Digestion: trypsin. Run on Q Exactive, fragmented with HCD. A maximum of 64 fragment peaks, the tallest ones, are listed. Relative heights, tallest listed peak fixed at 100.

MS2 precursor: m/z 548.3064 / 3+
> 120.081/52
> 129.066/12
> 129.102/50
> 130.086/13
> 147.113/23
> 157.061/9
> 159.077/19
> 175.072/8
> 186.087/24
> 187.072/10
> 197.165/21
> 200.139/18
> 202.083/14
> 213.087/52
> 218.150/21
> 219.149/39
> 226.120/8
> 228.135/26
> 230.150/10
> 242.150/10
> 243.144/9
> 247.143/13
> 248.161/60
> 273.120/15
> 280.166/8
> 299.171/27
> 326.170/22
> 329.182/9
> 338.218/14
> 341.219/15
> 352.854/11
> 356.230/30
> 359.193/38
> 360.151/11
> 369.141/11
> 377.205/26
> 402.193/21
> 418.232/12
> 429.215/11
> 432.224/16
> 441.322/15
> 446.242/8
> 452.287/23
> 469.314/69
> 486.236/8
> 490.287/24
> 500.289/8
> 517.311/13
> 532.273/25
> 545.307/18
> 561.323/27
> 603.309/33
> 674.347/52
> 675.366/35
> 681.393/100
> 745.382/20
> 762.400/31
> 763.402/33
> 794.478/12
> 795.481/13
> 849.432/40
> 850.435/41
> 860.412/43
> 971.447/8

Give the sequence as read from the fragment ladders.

The neutral mass of the precursor (m/z 548.3064, 3+) is 1641.897 Da.

From a start of water plus a proton (19.018), the y ions read from the C-terminal end:
y1 147.113: +128.095 = K
y2 248.161: +101.048 = T
y3 377.205: +129.044 = E
y4 490.287: +113.082 = L/I
y5 561.323: +71.036 = A
y6 675.366: +114.043 = N
y7 762.400: +87.034 = S
y8 849.432: +87.032 = S
MH+ minus the last y ion: 793.47 = an unresolved gap

b series, N-terminal end first, starting from the mass of a proton (1.007):
b2 243.144: +242.137 = possibly E + L/I, or K + N
b3 356.230: +113.086 = L/I
b4 469.314: +113.084 = L/I
b6 681.393: +212.079 = possibly D + P
b7 794.478: +113.085 = L/I

Together the steps give [242.137]LL[212.079]LSSNALETK, with each open stretch written as its mass. Each L may be isoleucine.

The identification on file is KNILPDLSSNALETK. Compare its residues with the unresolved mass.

The gap of 242.137 is KN, calculated 242.138.
The gap of 212.079 is PD, calculated 212.080.
Calculated mass 1641.894 Da; observed 1641.897 Da.

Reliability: high, 99%
Marked peaks: 129.102 (y1-H2O), 130.086 (y1-NH3), 147.113 (y1), 157.061 (internal SS-H2O), 175.072 (internal SS), 186.087 (internal NA), 200.139 (internal NI-CO), 202.083 (internal SN), 213.087 (internal PD), 226.120 (b2-NH3), 228.135 (internal NI), 230.150 (y2-H2O), 243.144 (b2), 248.161 (y2), 273.120 (internal SNA), 299.171 (internal NAL), 326.170 (internal LPD), 329.182 (y6-H2O²⁺), 338.218 (b3-H2O), 341.219 (internal NIL), 356.230 (b3), 359.193 (y3-H2O), 360.151 (internal SSNA), 377.205 (y3), 441.322 (a4), 452.287 (b4-NH3), 469.314 (b4), 490.287 (y4), 561.323 (y5), 675.366 (y6), 681.393 (b6), 762.400 (y7), 794.478 (b7), 849.432 (y8), 850.435 (y8+i)